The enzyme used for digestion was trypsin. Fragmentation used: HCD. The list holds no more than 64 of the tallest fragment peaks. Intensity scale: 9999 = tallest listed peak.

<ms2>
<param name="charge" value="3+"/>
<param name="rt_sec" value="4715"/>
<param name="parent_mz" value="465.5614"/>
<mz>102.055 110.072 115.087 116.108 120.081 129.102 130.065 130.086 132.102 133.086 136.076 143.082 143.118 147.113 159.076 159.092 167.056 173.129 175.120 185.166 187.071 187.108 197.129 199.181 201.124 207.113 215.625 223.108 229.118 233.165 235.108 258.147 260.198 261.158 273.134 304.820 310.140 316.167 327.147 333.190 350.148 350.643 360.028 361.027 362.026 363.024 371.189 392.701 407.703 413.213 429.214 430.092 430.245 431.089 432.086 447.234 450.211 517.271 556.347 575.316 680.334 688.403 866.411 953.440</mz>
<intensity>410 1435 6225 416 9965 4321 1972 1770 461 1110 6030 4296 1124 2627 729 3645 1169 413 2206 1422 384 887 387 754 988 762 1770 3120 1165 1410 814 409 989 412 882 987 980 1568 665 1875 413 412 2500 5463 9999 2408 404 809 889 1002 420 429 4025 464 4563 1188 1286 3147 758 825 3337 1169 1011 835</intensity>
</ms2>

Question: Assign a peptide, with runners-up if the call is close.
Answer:
1. (carb)-VLDASWYSPGTR (confidence 0.99)

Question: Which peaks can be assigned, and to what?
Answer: 115.087 -> a1; 136.076 -> Imm-Y; 143.082 -> b1; 159.092 -> Imm-W; 175.120 -> y1; 207.113 -> y4-NH3^2+; 215.625 -> y4^2+; 316.167 -> y3-NH3; 333.190 -> y3; 371.189 -> b3; 413.213 -> y4-NH3; 430.245 -> y4; 517.271 -> y5; 680.334 -> y6; 866.411 -> y7; 953.440 -> y8

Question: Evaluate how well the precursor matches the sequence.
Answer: Since the calculated m/z is 465.5615, the error works out to -0.2 ppm.